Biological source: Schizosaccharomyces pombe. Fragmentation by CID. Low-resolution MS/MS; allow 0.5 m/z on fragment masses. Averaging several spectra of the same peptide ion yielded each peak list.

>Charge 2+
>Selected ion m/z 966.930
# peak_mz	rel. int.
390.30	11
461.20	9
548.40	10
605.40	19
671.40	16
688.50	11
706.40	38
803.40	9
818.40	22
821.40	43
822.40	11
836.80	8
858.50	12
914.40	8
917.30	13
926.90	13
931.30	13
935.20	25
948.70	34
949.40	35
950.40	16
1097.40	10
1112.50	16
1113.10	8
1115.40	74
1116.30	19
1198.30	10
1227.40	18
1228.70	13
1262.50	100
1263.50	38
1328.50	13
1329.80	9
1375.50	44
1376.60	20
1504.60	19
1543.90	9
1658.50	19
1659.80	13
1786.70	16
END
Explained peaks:
y4	390.30
y5	461.20
y6	548.40
y7	605.40
y8	706.40
y9	821.40
y11	1115.40
y12	1262.50
y13	1375.50
y13++	688.50
y14	1504.60
b6	671.40
b7	818.40
b9	1112.50
b10	1227.40
b11	1328.50
b15	1658.50
b17	1786.70
y9-H2O	803.40
y11-H2O	1097.40
y16-H2O++	836.80
y9 isotope	822.40
y11 isotope	1116.30
y12 isotope	1263.50
y13 isotope	1376.60
Rank 1: LEDAELFM(ox)FDTGSADGAK (0.99)
Formula: C83H125N19O32S
Calculated monoisotopic mass: 1931.8459 Da
Bond coverage: 12 of 17
Source protein: Probable U3 small nucleolar RNA-associated protein 18 (SPBC29A3.06, P78750)
Protein positions: 56-73
Protein's organism: Schizosaccharomyces pombe
Stretches of unproven order: L1-A4, M8-F9, G16-A17